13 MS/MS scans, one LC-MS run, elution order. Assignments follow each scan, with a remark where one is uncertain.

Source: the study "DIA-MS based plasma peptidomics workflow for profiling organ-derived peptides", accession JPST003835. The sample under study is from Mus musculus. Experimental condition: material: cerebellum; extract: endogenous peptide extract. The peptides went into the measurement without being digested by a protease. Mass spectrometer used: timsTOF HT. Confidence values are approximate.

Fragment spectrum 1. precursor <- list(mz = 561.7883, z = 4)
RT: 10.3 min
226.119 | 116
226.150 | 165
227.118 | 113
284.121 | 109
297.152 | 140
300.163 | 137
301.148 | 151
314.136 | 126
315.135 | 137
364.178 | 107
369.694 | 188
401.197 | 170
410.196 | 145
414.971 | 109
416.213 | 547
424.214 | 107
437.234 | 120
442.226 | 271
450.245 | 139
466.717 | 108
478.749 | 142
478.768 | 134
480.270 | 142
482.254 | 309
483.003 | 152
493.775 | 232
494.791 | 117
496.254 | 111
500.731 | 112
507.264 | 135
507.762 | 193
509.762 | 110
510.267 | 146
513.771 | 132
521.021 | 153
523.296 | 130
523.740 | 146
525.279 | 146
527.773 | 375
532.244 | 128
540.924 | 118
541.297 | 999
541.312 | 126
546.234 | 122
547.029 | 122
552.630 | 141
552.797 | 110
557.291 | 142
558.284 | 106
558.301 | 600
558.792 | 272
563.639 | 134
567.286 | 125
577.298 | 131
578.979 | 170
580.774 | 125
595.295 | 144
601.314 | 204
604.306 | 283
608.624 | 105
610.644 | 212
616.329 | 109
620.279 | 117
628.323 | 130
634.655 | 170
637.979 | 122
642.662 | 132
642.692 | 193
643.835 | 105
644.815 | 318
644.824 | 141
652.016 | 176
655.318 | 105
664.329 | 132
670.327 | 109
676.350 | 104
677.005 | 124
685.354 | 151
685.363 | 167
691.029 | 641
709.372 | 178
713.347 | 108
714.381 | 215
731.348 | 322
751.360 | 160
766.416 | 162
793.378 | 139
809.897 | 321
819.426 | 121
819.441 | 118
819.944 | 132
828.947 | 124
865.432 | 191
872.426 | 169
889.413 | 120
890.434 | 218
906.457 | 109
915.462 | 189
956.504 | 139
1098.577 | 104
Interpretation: (ac)-MESRGKSASSPKPDTKVPQAT
Chance of being right: 99%
PTMs: acetylation on the N-terminus | Explained intensity: 30%
Matched peaks: 301.15 y3-H2O, 314.14 int PDT, 416.21 y4, 442.23 int KPDT, 478.75 y9^2, 523.74 b10-NH3^2, 532.24 b10^2, 541.30 int PDTKV, 546.23 b4, 557.29 prec-H2O^4, 577.30 b16^3, 580.77 b11^2, 642.66 b18^3, 644.82 b12^2, 685.35 b19^3, 691.03 y20^3, 713.35 b6-H2O, 731.35 b6, 865.43 b16^2, 889.41 b8, 906.46 b17-NH3^2, 956.50 y9

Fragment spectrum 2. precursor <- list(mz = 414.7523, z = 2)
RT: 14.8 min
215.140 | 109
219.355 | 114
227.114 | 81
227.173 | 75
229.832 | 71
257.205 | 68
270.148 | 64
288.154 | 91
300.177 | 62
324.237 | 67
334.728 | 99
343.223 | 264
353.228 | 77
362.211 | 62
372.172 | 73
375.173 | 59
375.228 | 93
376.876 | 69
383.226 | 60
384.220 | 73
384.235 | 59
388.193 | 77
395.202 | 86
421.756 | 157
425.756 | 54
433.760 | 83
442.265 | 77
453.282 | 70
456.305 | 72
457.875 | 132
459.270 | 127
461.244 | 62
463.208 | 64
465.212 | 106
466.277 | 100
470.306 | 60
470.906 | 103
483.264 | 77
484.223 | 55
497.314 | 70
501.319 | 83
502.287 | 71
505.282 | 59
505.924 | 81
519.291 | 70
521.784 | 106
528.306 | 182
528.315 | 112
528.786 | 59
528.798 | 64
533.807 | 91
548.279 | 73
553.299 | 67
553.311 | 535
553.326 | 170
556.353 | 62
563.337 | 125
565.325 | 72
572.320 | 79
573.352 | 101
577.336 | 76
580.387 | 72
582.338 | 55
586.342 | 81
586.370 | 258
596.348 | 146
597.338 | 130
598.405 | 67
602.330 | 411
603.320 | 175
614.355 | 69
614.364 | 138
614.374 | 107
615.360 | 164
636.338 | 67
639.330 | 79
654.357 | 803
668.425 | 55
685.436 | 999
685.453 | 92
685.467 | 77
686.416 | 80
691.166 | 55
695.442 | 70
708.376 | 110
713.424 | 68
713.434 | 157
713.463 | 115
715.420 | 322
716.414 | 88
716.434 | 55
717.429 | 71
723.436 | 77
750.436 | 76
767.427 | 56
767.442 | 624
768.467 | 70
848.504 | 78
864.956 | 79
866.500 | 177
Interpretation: LLSRGSVP
Chance of being right: 85%
Lower-ranked matches: none of these - 15%
PTMs: none | Explained intensity: 24%
Matched peaks: 215.14 y2, 227.17 b2, 453.28 b4-NH3, 470.31 b4, 586.37 a6, 596.35 b6-H2O, 597.34 b6-NH3, 602.33 y6, 614.36 b6, 685.44 a7, 713.43 b7, 715.42 y7

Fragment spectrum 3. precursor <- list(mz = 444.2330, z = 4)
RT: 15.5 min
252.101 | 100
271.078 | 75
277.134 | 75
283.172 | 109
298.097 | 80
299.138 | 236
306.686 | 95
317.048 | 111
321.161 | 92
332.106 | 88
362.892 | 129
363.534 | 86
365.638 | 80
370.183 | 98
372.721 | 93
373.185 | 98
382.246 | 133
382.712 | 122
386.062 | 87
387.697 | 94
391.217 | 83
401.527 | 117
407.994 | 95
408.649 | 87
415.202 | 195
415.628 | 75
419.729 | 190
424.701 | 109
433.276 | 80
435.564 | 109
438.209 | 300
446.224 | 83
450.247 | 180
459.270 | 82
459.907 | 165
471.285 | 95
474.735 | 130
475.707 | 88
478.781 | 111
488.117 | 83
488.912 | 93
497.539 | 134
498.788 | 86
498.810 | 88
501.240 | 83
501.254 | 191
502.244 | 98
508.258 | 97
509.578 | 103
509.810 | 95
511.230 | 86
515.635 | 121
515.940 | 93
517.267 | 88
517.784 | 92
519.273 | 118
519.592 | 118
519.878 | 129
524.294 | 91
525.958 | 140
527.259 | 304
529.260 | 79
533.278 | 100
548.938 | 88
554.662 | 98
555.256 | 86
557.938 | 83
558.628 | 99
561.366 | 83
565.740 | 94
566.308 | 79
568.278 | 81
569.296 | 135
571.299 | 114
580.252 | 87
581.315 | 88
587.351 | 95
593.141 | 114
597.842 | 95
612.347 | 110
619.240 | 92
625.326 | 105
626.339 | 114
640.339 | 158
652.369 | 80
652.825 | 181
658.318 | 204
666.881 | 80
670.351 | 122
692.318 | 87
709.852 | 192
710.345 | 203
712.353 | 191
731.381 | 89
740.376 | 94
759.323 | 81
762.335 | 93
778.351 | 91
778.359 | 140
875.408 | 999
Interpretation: LNKNGPFKPNYYRY
Chance of being right: 90%
PTMs: none | Explained intensity: 19%
Matched peaks: 321.16 y2-NH3, 438.21 y6^2, 498.79 b9^2, 501.24 y3, 502.24 y7^2, 652.83 y10^2, 709.85 y11^2, 710.35 b12-NH3^2, 778.35 y5, 875.41 y6

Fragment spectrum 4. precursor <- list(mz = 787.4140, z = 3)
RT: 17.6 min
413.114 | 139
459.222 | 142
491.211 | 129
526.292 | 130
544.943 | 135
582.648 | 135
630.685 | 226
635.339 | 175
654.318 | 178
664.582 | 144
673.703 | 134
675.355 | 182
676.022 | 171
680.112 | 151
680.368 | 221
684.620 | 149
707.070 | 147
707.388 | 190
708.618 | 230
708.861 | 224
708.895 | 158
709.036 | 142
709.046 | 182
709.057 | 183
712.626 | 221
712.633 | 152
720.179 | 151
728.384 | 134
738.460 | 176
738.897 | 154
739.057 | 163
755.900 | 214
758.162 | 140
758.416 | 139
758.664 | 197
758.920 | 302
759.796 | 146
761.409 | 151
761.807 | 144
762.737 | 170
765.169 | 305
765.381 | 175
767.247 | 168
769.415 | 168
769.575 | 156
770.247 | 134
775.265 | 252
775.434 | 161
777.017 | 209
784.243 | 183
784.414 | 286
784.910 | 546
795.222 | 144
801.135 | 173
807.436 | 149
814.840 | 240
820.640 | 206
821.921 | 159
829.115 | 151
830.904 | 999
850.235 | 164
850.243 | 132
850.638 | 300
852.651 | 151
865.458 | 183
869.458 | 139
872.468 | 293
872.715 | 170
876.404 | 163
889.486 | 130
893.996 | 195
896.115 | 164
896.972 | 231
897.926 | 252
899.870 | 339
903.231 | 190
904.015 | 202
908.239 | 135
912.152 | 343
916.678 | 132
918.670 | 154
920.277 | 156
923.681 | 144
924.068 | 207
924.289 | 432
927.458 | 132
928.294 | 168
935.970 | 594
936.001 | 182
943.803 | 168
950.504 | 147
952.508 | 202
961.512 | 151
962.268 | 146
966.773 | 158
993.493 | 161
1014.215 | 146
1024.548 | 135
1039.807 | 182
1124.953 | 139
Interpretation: unknown

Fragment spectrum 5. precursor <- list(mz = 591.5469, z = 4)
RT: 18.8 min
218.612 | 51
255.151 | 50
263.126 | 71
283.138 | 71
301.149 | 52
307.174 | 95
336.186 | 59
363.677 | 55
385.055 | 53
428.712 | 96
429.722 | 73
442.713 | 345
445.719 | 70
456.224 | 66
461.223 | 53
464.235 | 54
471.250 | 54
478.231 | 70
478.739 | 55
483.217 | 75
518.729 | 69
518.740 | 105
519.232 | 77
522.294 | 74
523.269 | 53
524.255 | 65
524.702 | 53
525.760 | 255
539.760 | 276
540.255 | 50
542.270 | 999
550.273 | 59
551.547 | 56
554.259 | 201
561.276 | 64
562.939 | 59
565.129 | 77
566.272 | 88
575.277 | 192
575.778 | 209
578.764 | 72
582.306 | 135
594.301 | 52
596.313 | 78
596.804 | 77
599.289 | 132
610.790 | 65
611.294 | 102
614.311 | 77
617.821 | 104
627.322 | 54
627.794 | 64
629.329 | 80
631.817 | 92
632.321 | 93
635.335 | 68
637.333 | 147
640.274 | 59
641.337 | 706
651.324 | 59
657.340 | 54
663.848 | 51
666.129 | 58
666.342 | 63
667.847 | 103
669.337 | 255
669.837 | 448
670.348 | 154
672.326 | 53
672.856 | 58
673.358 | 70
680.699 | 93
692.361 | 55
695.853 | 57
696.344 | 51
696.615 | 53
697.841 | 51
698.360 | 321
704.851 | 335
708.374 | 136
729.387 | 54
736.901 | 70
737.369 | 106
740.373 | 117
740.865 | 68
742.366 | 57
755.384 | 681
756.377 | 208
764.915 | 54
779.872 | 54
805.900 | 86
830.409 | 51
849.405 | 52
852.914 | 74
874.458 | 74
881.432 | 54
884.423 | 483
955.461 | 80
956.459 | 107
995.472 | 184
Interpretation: AQRADVGGEAAGTAINHSHM(ox)LLQ
Chance of being right: 90%
PTMs: oxidation on M20 | Explained intensity: 47%
Matched peaks: 263.13 b5-NH3^2, 301.15 int AAGT, 442.71 b9^2, 478.23 b10^2, 524.26 b5-H2O, 542.27 b5, 631.82 y11-H2O^2, 632.32 y11-H2O^2 iso1, 637.33 y12-CH4SO^2, 641.34 b6, 657.34 y5, 669.34 y12^2, 672.86 y13-CH4SO^2, 673.36 y13-CH4SO^2 iso1, 695.85 y13-H2O^2, 696.34 y13-NH3^2, 698.36 b7, 704.85 y13^2, 708.37 y14-CH4SO^2, 737.37 b8-H2O, 740.37 y14^2, 755.38 b8, 852.91 y17-H2O^2, 881.43 y7, 884.42 b9, 955.46 b10, 995.47 y8

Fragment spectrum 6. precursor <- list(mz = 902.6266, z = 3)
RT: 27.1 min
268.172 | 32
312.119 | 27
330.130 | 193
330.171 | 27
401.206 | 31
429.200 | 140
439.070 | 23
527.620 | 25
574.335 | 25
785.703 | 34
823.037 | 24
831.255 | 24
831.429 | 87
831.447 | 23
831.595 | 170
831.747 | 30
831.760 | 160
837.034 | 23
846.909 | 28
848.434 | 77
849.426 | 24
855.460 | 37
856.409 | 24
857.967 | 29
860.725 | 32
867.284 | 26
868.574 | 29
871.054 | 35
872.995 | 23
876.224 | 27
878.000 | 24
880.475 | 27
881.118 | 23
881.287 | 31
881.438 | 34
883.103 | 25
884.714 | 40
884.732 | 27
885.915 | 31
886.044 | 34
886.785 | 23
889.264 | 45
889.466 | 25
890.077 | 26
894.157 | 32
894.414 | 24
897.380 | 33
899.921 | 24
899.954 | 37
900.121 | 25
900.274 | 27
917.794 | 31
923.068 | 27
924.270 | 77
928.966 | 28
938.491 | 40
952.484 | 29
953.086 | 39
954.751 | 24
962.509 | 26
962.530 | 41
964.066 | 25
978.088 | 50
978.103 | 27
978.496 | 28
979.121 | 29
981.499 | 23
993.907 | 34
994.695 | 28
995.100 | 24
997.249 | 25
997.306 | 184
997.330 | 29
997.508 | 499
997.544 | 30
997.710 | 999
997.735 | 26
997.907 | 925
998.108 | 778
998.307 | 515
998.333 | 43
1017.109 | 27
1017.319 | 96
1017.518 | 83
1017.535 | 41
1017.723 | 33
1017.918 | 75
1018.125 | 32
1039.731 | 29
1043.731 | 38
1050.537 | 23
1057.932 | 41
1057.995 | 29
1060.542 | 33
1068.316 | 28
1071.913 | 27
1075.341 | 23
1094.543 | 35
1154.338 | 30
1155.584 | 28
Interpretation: not identified

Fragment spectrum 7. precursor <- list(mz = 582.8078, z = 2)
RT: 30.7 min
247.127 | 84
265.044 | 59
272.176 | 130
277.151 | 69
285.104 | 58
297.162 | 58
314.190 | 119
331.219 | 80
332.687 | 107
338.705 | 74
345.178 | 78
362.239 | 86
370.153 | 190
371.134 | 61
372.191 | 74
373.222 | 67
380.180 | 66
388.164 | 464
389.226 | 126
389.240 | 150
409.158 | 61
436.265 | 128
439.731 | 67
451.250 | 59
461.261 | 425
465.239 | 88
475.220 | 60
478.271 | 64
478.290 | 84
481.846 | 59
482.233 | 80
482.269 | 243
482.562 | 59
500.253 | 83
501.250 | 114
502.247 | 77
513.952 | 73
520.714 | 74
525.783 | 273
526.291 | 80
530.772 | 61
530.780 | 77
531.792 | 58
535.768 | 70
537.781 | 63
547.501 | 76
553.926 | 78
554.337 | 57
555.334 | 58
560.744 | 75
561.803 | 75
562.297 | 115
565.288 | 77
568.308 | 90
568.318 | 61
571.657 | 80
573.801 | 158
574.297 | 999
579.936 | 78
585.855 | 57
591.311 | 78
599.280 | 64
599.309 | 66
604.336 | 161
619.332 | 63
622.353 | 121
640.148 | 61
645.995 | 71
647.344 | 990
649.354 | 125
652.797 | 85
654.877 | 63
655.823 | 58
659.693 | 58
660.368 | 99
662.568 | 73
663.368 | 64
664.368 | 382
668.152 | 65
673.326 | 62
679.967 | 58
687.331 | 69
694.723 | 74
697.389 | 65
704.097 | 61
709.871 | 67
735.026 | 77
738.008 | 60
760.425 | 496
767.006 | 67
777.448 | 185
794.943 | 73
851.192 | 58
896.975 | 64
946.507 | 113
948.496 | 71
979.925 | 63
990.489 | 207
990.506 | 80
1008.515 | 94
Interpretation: NSWLWFRR
Chance of being right: 98%
PTMs: none | Explained intensity: 50%
Matched peaks: 314.19 y2-NH3, 331.22 y2, 332.69 y4^2, 370.15 b3-H2O, 371.13 b3-NH3, 388.16 b3, 389.23 y5^2, 461.26 y3-NH3, 478.29 y3, 482.27 y6^2, 501.25 b4, 525.78 y7^2, 573.80 prec-H2O^2, 574.30 prec-NH3^2, 647.34 y4-NH3, 664.37 y4, 687.33 b5, 760.43 y5-NH3, 777.45 y5, 946.51 y6-NH3, 990.49 b7

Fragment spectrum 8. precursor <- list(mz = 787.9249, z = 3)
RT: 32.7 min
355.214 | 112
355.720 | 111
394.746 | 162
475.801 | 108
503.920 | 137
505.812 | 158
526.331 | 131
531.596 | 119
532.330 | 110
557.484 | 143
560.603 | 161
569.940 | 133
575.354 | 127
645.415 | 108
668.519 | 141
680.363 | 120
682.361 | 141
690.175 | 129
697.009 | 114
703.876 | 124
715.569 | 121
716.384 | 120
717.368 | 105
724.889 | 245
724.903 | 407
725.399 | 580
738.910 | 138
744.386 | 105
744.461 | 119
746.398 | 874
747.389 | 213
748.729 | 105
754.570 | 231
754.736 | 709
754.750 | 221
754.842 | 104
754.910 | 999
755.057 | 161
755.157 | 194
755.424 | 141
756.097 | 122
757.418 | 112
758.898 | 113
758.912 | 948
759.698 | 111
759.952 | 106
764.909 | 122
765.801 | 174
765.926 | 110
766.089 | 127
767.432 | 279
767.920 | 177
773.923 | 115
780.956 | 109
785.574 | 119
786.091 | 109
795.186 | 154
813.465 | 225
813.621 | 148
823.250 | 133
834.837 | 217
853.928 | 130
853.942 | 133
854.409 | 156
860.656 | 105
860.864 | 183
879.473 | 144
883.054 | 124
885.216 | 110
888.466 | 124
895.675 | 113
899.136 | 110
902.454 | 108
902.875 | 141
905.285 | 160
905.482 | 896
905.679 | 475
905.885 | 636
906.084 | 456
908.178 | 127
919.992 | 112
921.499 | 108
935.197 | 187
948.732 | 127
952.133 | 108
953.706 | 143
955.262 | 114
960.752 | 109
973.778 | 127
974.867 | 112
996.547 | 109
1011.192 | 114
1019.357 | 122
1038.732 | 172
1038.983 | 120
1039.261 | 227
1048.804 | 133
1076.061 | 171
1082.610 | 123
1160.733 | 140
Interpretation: none found

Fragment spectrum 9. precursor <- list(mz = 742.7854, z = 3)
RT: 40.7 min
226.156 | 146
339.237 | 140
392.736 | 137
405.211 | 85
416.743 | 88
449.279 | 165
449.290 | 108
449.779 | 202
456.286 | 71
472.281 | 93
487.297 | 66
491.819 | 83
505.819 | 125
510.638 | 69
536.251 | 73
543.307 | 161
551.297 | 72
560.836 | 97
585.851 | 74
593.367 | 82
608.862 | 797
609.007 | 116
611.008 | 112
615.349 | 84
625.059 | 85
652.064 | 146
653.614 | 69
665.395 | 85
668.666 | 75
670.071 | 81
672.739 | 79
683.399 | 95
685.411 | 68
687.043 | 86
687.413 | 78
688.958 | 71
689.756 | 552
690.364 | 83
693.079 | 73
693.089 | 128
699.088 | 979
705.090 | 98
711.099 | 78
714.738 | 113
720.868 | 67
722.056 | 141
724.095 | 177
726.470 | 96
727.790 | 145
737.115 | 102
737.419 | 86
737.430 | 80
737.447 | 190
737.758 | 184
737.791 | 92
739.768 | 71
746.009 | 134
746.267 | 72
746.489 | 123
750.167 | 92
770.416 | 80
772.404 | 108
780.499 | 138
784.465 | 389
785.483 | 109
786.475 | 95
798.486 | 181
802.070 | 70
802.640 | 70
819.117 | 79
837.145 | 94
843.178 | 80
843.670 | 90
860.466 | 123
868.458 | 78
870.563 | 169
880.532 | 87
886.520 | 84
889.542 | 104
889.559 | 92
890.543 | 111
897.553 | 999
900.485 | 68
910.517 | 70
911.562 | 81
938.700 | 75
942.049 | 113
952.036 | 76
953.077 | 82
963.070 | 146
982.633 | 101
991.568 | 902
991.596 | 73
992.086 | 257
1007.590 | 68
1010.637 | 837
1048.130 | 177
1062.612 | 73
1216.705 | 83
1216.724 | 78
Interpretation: VIVTRSGAILPKPVKMSFGLL
Chance of being right: 99%
PTMs: none | Explained intensity: 39%
Matched peaks: 339.24 int LPK, 392.74 b8^2, 405.21 int SFGL, 449.28 y4, 505.82 b10^2, 608.86 y11^2, 665.40 y12^2, 690.36 int PVKMSF, 737.12 prec-NH3^3, 737.45 prec-NH3^3 iso1, 780.50 b15^2, 784.47 b8, 880.53 b9-NH3, 889.54 b17^2, 897.55 b9, 963.07 b18^2, 991.57 y9, 991.60 b19^2, 1007.59 y19^2, 1010.64 b10, 1048.13 b20^2, 1216.71 y11

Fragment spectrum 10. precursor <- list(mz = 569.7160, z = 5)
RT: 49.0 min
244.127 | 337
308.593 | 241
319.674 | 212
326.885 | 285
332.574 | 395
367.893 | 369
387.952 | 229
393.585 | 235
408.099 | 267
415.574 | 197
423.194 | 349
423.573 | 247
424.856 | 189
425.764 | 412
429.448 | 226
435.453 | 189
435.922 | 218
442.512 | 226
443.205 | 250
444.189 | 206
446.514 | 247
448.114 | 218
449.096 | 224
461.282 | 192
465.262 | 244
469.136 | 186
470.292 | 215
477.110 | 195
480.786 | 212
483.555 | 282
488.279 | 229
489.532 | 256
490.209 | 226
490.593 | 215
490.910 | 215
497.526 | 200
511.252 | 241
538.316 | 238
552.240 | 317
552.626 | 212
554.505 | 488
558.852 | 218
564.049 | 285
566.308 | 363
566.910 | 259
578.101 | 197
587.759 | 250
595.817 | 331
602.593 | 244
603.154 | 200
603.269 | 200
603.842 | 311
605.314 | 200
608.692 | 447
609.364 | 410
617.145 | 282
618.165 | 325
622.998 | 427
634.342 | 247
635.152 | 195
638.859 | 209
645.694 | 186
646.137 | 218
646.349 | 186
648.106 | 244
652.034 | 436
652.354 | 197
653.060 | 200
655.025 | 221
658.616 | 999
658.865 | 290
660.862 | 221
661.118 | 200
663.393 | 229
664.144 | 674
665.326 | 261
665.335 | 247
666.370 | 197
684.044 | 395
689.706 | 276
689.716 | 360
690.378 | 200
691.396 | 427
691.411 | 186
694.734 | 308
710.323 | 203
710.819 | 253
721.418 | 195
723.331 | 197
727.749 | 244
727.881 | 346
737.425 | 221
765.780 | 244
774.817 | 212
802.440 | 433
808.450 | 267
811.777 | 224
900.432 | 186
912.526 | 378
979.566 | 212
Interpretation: DVAHEILNEAYRKVLDQLSARKYL
Chance of being right: 90%
PTMs: none | Explained intensity: 17%
Matched peaks: 423.19 b4, 425.76 y7^2, 435.92 y11^3, 480.79 y8-H2O^2, 511.25 b9^2, 552.24 b5, 566.31 prec-NH3^5, 603.84 y10^2, 608.69 y15^3, 623.00 b16^3, 665.33 b6, 689.72 y17^3, 737.43 y6, 912.53 y15^2

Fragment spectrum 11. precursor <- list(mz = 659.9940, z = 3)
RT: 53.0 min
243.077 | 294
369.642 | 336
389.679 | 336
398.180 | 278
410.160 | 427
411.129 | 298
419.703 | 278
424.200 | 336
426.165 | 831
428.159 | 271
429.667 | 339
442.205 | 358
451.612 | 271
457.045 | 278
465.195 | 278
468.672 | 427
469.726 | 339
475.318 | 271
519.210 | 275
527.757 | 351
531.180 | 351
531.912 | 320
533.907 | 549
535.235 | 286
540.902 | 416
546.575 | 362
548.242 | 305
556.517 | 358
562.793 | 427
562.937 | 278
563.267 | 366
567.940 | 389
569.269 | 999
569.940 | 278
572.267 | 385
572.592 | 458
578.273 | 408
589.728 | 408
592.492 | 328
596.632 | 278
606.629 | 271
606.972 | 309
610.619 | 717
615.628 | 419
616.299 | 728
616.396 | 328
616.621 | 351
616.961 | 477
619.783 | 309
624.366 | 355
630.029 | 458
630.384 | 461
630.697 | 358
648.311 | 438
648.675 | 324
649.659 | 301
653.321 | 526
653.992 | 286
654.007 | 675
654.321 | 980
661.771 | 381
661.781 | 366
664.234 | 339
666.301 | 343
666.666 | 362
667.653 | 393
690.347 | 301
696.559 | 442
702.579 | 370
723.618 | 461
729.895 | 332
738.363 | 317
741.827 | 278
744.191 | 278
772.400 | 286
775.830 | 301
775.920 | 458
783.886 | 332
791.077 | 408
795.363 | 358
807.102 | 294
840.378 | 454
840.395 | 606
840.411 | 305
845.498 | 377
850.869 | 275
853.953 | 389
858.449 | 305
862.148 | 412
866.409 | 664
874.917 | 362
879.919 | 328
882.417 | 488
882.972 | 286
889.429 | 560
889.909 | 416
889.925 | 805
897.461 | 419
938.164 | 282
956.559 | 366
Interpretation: unknown

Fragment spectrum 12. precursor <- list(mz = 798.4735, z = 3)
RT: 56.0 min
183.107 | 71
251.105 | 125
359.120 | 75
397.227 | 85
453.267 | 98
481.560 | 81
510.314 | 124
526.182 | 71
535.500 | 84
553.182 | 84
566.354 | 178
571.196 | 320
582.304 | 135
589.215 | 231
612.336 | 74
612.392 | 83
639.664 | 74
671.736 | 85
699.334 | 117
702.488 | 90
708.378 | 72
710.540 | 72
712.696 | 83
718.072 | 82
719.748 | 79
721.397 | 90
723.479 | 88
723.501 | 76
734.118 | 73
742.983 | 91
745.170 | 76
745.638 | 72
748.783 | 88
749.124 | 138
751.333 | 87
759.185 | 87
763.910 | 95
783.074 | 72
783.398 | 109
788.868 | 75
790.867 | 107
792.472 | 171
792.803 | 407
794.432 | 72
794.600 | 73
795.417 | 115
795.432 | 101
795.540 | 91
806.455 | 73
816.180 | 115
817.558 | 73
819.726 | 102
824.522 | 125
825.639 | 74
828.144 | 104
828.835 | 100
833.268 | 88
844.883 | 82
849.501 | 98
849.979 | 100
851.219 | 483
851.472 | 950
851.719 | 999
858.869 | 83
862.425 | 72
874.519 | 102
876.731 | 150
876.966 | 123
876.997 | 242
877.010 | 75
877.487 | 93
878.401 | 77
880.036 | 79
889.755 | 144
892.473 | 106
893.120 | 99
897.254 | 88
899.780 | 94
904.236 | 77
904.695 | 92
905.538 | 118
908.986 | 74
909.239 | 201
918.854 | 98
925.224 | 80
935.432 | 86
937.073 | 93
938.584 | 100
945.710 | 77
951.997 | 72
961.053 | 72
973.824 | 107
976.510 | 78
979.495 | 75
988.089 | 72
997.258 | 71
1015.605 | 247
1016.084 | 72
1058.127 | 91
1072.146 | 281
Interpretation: ALHM(ox)IPLILLTTSPKLITGLTM
Chance of being right: 90%
PTMs: oxidation on M4 | Explained intensity: 15%
Matched peaks: 251.11 y2, 453.27 b8^2, 566.35 b10^2, 582.30 b5, 792.47 prec-H2O^3, 792.80 prec-NH3^3, 849.50 y16-NH3^2, 880.04 b16^2, 905.54 b8, 1015.61 b19^2, 1072.15 b20^2

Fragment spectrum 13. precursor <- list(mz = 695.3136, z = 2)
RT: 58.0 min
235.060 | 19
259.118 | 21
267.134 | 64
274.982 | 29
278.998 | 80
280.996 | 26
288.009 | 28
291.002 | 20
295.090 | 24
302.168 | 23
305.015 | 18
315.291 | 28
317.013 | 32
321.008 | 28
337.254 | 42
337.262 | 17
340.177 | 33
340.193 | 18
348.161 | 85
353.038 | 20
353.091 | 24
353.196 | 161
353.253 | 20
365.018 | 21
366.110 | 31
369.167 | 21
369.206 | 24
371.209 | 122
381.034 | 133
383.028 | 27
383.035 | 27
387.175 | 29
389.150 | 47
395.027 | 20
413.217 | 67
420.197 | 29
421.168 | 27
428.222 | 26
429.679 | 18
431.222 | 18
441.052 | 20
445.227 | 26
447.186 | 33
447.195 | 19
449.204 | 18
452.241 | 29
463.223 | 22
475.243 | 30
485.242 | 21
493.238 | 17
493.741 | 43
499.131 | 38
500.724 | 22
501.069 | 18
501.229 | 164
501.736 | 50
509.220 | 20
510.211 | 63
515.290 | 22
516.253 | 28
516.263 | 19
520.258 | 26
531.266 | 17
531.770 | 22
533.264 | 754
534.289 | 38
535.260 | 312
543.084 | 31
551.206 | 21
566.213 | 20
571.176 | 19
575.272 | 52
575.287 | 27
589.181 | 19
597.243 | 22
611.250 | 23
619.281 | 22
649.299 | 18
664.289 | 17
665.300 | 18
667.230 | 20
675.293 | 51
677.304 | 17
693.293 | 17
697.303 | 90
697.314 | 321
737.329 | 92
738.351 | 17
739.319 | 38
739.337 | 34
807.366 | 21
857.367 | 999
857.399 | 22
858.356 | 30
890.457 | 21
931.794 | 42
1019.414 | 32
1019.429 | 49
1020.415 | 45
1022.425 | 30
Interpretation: no reliable match